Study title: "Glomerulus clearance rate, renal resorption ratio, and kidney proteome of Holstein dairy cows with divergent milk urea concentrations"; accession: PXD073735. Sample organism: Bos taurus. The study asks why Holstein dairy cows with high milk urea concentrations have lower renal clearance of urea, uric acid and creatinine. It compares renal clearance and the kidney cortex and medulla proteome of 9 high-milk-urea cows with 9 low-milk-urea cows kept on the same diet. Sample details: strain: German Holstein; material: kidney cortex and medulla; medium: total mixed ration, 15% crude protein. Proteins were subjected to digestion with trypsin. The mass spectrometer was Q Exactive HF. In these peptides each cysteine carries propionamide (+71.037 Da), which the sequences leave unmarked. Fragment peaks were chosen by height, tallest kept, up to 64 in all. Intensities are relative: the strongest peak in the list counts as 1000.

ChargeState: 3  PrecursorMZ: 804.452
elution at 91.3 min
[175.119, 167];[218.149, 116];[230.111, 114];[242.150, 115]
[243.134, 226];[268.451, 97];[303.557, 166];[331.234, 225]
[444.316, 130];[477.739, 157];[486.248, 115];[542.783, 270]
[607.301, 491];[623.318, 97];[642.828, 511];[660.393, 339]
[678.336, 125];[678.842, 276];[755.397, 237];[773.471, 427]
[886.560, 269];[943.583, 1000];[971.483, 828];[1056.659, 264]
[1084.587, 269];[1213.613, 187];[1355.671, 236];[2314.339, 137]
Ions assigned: 218.149 -> y2 +AK, 331.234 -> y3 +L, 444.316 -> y4 +I, 660.393 -> y6 +DT, 773.471 -> y7 +L, 886.560 -> y8 +L, 943.583 -> y9 +G, 1056.659 -> y10 +L, 755.397 -> b6, 971.483 -> b8 +SE, 486.248 -> b8^2, 542.783 -> b9^2 +L, 1213.613 -> b10 +E, 607.301 -> b10^2, 642.828 -> b11^2 +A, 1355.671 -> b12 +A, 678.336 -> b12^2, 477.739 -> b8-17^2, 242.150 -> int(LQ), 243.134 -> int(EL)
Peptide call: RLQELDSELEAALGLLDTILAK (secure)
Theoretical neutral mass: 2410.3319 Da; Intensity explained: 83%; Backbone bonds with an ion: 13 of 21; Protein's organism: Bos taurus; Residues the ladder does not order: R1-D6, S7-E8, D17-T18, A21-K22